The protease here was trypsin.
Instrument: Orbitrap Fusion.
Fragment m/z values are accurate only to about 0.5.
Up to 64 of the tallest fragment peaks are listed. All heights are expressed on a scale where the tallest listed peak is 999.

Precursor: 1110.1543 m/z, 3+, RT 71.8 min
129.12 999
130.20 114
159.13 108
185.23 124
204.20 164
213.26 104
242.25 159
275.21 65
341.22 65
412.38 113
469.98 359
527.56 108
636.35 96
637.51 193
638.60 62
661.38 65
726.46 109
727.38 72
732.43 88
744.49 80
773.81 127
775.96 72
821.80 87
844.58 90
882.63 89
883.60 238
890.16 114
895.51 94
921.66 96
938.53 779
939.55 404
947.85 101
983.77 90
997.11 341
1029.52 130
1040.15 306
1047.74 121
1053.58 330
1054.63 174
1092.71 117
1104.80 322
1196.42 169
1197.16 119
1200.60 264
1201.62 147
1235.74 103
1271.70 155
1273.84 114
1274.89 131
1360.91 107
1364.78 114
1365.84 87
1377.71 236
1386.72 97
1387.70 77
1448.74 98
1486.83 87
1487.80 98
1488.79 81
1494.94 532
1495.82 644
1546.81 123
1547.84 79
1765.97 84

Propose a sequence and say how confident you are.
VLKPGQC[Carbamidomethyl]FAAYEWC[Carbamidomethyl]MTDAFDPDNAEHQK
Posterior probability: 0.99

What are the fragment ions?
129.12 -> y1-H2O+, 159.13 -> immonium W, 185.23 -> a2+, 213.26 -> b2+, 275.21 -> y2+, 341.22 -> b3+, 412.38 -> y3+, 469.98 -> y8++, 527.56 -> y9++, 636.35 -> y11++, 726.46 -> y6+, 744.49 -> y13++, 775.96 -> b13++, 890.16 -> y15++, 921.66 -> b15++, 938.53 -> y8+, 939.55 -> y8+ isotope, 997.11 -> y25+++, 1029.52 -> b17++, 1047.74 -> y17++, 1053.58 -> y9+, 1196.42 -> b20++, 1200.60 -> y10+, 1201.62 -> y10+ isotope, 1235.74 -> b11+, 1271.70 -> y11+, 1273.84 -> y21++, 1364.78 -> b12+, 1365.84 -> b12+ isotope, 1386.72 -> y12+, 1387.70 -> y12+ isotope, 1487.80 -> y13+, 1488.79 -> y13+ isotope, 1494.94 -> y25++

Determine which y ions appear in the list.
y2, y3, y6, y8, y9, y10, y11, y12, y13, y15, y17, y21 and y25.

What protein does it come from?
Cycloartenol-C-24-methyltransferase (SMT1, Q9LM02), residues 188 to 215; it is shared, with other genes numbering 3.

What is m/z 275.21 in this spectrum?
The signal at m/z 275.21 is annotated y2+: the last 2 residues (QK), charge 1+.

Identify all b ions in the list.
b2, b3, b11, b12, b13, b15, b17 and b20.